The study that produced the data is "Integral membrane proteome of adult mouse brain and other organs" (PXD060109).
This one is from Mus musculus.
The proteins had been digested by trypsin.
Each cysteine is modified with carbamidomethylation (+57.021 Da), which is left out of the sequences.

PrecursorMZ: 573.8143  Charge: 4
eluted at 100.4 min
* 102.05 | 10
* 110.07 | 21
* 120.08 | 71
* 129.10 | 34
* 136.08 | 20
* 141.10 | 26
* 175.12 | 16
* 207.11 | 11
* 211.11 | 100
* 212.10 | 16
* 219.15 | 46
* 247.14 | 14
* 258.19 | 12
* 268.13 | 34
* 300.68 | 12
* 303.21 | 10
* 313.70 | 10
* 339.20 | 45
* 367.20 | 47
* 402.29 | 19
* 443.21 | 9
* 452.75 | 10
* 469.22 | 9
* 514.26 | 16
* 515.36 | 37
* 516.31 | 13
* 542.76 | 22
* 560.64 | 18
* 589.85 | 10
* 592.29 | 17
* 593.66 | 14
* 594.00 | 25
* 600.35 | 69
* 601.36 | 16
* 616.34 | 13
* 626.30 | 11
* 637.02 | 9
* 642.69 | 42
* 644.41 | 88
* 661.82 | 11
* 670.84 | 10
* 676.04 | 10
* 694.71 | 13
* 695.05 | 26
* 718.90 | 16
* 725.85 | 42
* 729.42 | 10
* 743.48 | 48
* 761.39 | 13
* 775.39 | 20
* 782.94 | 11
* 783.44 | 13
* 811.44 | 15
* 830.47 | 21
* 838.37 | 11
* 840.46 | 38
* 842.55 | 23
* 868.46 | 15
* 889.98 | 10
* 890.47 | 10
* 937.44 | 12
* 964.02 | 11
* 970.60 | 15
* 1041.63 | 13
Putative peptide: IN[Ammonia-loss]GVFVDKEEHAQVVELVRK (fair)
Measured neutral mass: 2291.228 Da
Fragment ions:
211.11 b2
644.41 y5
120.08 immonium F
743.48 y6
367.20 b4
219.15 internal VF-CO
339.20 a4
642.69 y16^3+
725.85 b13^2+
840.46 y14^2+
515.36 y4
129.10 y1-H2O
268.13 b3
695.05 y18^3+ isotope
594.00 y15^3+ isotope
842.55 y7
110.07 immonium H
775.39 b14^2+
560.64 y14^3+
718.90 y12^2+
514.26 b5
970.60 y8
593.66 y15^3+
247.14 internal VF
1041.63 y9
694.71 y18^3+
783.44 y13^2+ isotope
258.19 y4^2+
626.30 b11^2+
782.94 y13^2+
661.82 b12^2+
102.05 immonium E
589.85 y10^2+
889.98 y15^2+
303.21 y2
313.70 y5-H2O^2+